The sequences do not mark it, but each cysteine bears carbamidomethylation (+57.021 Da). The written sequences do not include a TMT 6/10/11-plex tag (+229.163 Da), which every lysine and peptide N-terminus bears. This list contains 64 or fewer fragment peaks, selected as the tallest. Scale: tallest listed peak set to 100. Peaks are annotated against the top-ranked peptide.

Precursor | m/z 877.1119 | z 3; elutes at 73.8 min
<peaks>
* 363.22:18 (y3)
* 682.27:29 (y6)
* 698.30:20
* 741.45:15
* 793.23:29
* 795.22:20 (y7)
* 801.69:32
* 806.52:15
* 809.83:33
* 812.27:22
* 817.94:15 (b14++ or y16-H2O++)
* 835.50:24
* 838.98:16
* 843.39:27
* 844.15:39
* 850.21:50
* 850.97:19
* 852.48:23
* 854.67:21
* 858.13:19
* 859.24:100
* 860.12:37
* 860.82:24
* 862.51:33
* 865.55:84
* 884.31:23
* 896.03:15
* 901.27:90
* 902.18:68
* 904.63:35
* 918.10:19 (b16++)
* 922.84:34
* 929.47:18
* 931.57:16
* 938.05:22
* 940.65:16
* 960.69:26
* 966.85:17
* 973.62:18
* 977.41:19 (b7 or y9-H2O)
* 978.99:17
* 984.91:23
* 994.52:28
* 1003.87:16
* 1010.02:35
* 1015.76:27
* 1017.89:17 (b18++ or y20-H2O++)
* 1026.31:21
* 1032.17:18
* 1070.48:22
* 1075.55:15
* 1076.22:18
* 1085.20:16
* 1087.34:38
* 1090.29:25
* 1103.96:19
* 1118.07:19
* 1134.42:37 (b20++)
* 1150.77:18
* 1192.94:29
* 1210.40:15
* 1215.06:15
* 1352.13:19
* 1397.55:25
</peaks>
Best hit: M[Oxidation]TVSTLVLGEGATEAEISMTSTR
Estimated probability: 55%
Not ruled out: MTVSTLVLGEGATEAEISM[Oxidation]TSTR (35%)
Same sequence; the site is what is uncertain.
Protein match: Protein AMBP (AMBP, P02760)
Location: 63-85
Taxon: Homo sapiens
Neutral mass: 2628.314 Da

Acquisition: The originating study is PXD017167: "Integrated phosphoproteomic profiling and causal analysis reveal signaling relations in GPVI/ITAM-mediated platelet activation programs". Species: Homo sapiens. Conditions of this sample: material: washed platelets; clinical group: healthy; extract: phosphotyrosine immunoaffinity enriched peptides. Protease for the digest: trypsin. Recorded with CID fragmentation (instrument: Orbitrap Fusion ETD). Fragments were measured at unit resolution, so match them within 0.5 m/z.